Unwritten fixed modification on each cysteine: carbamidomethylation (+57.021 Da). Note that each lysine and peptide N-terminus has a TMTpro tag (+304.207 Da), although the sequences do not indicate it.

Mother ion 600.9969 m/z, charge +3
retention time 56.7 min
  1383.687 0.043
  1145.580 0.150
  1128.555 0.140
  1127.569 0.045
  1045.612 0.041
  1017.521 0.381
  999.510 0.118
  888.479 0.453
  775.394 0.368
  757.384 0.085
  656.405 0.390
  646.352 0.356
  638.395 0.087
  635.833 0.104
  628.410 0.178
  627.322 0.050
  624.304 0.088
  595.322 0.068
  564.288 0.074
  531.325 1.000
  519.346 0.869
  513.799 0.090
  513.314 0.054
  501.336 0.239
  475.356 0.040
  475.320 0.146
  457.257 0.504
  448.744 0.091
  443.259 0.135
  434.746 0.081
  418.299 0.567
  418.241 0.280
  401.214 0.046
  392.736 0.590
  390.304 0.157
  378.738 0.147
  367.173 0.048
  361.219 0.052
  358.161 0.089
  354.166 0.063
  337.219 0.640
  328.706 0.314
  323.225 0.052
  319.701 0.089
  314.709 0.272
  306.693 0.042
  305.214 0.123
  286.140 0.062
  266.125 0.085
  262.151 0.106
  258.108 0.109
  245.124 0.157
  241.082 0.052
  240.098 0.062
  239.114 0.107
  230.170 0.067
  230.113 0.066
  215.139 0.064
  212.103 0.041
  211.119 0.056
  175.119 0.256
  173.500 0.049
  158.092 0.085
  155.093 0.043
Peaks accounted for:
- 175.119: y1
- 262.151: y2
- 361.219: y3
- 418.241: y4
- 531.325: y5
- 646.352: y6
- 775.394: y7
- 888.479: y8
- 1017.521: y9
- 1145.580: y10
- 1383.687: y12
- 418.299: b1
- 519.346: b2
- 656.405: b3
- 328.706: b3++
- 392.736: b4++
- 457.257: b5++
- 513.799: b6++
- 635.833: b8++
- 158.092: y1-NH3
- 245.124: y2-NH3
- 401.214: y4-NH3
- 513.314: y5-H2O
- 757.384: y7-H2O
- 999.510: y9-H2O
- 1127.569: y10-H2O
- 1128.555: y10-NH3
- 564.288: y10-H2O++
- 501.336: b2-H2O
- 638.395: b3-H2O
- 319.701: b3-H2O++
- 448.744: b5-NH3++
- 627.322: b8-NH3++
- 390.304: a1
- 628.410: a3
- 595.322: p-NH3+++
- 211.119: int. TH-CO
- 230.113: int. QE-CO
- 239.114: int. TH
- 240.098: int. QE-H2O
- 258.108: int. QE
- 266.125: int. HQ
- 286.140: int. DLG
- 358.161: int. LED
- 367.173: int. THQ
- 305.214: whole tag
Top hit: ITHQELEDLGVSR - very high, 99%
Formula: C71[13C]7H130N20[15N]2O26
Monoisotopic mass: 1799.9702 Da
Precursor error: -0.7 ppm
Intensity explained: 82%
Source protein: Connector enhancer of kinase suppressor of ras 2 (Cnksr2, Q9Z1T4)
Measured neutral mass: 1799.969 Da

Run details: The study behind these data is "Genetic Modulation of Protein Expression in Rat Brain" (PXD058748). Origin (species): Rattus norvegicus. Sample details: material: whole brain. Peptides were generated by digestion with trypsin. For these measurements the instrument was Orbitrap Fusion and fragmentation was done by HCD.